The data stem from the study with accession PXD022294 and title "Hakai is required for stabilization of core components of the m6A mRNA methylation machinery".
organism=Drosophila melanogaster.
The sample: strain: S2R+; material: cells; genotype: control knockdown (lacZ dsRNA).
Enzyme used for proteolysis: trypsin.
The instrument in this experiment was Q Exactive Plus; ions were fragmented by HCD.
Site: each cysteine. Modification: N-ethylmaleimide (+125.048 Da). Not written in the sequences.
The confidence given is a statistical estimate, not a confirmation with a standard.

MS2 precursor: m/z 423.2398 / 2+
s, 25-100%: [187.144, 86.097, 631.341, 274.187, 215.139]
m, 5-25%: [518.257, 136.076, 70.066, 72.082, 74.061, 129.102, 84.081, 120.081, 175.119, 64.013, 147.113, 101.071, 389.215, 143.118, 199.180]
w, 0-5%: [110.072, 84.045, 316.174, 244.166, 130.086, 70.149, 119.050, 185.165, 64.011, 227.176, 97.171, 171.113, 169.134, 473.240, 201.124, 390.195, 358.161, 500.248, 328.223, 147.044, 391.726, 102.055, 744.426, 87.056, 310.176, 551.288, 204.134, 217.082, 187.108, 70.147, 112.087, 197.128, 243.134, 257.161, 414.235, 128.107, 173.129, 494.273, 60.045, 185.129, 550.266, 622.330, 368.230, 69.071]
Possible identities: {"TLIEDVR": "99%"}
PTMs: none
Elemental formula: C36H64N10O13
Theoretical neutral mass: 844.4654 Da
Precursor mass error: -0.5 ppm
Explained intensity: 72%
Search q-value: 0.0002
Precursor neutral mass: 844.465 Da
Stretches of unproven order: none
Fragment ions:
187.14 a2
86.10 imm L/I
631.34 y5
274.19 y2
215.14 b2
518.26 y4
72.08 imm V
74.06 a1
175.12 y1
389.22 y3
199.18 internal LI-CO
84.05 imm E-H2O
316.17 y5++
227.18 internal LI
358.16 internal IED
500.25 y4-H2O
328.22 b3
102.06 imm E
744.43 y6
112.09 imm R-NH3
197.13 b2-H2O
243.13 internal IE
257.16 y2-NH3
414.24 precursor-H2O++